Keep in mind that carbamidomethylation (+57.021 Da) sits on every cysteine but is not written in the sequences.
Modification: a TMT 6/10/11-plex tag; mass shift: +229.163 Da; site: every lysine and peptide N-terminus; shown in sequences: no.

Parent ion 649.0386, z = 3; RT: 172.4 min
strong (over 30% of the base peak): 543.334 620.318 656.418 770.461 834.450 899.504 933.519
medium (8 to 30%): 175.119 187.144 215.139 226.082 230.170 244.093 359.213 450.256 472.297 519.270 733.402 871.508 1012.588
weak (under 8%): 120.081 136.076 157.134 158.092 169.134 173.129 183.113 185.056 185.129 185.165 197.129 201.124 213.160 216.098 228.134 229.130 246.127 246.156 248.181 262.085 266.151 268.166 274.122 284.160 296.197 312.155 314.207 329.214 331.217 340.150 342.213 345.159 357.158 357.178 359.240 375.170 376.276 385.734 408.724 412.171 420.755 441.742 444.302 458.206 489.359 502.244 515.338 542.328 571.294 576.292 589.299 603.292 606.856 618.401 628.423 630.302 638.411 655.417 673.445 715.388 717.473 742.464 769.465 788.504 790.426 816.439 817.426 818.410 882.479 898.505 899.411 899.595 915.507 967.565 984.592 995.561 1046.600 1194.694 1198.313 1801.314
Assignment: ELALNELVTLTCLAR 0.99
Mods: only the fixed ones
Elemental formula: C82[13C]4H150N21[15N]O26S
Theoretical neutral mass: 1944.0917 Da
Explained intensity: 88%
Cleavages seen: 14 of 14
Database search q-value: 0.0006
Cleavage: one end was not made by the enzyme
Order not fixed by the main ion series: none
Assignments:
internal-LA-CO: 157.134
y1-NH3+: 158.092
internal-VT-CO: 173.129
y1+: 175.119
internal-VT-H2O: 183.113
internal-LA: 185.129
internal-LV-CO: 185.165
internal-TL-CO: 187.144
internal-TL-H2O: 197.129
internal-VT: 201.124
internal-LV: 213.160
internal-TL: 215.139
internal-NE-CO: 216.098
internal-NE-H2O: 226.082
internal-LN: 228.134
y2-NH3+: 229.130
whole tag: 230.170
internal-NE: 244.093
internal-CL-CO: 246.127
y2+: 246.156
internal-TC: 262.085
internal-CL: 274.122
internal-LVT-H2O: 296.197
internal-LVT: 314.207
a1+: 331.217
y3-NH3+: 342.213
internal-CLA: 345.159
internal-LTC-H2O: 357.158
internal-LNE: 357.178
b1+: 359.213
y3+: 359.240
internal-LTC: 375.170
y7-H2O++: 408.724
a2+: 444.302
b2+: 472.297
y4-NH3+: 502.244
a3+: 515.338
y4+: 519.270
b3+: 543.334
y5-NH3+: 603.292
y5+: 620.318
a4+: 628.423
b4-H2O+: 638.411
b4+: 656.418
y6-H2O+: 715.388
y6+: 733.402
a5+: 742.464
b5+: 770.461
y7-H2O+: 816.439
y7-NH3+: 817.426
y7+: 834.450
a6+: 871.508
b6-NH3+: 882.479
b6+: 899.504
y8-H2O+: 915.507
y8+: 933.519
a7+: 984.592
b7-NH3+: 995.561
b7+: 1012.588
y9+: 1046.600
b9-H2O+: 1194.694

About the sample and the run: Organism(s): Homo sapiens. Sample details: material: lung tissue; clinical group: never-smoker lung adenocarcinoma without EGFR or ALK alteration; extract: tryptic peptides, high-pH reversed-phase fraction, global proteome; fraction: 10. Digestion: trypsin. Note that the data were acquired on Q Exactive with HCD fragmentation.